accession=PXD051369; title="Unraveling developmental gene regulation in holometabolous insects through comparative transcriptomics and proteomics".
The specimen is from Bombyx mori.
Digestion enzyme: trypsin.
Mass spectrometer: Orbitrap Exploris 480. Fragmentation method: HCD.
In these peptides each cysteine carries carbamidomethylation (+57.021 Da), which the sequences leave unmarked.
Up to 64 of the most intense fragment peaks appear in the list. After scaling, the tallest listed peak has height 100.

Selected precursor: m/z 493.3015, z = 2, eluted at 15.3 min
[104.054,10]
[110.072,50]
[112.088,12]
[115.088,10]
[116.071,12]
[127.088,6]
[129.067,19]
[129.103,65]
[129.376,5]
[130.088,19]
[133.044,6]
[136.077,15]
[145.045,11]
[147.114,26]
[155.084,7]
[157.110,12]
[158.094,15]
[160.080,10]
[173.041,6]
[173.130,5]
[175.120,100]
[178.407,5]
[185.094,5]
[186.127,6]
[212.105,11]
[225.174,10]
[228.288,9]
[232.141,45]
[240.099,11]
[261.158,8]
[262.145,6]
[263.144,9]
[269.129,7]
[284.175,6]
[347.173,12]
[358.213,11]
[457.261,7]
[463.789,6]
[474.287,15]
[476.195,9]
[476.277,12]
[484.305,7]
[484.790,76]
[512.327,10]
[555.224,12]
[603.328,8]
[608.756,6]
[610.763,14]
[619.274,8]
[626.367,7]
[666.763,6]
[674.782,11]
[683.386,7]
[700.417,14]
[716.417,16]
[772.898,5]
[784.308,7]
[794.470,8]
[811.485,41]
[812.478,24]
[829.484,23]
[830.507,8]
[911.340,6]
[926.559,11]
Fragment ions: 112.088 imm. R-NH3, 157.110 y1-H2O, 158.094 y1-NH3, 175.120 y1, 457.261 y4-NH3, 474.287 y4, 484.305 prec-H2O 2+, 484.790 prec-NH3 2+, 512.327 b4, 603.328 y5, 626.367 b5, 683.386 b6, 716.417 y6, 794.470 b7-NH3, 811.485 b7, 812.478 y7-NH3, 829.484 y7
Possible sequences:
* RLIENGKR	very strong
PTMs: none; Formula: C41H76N16O12; Theoretical neutral mass: 984.5829 Da; Precursor error: +5.7 ppm; Bonds covered: 7 of 7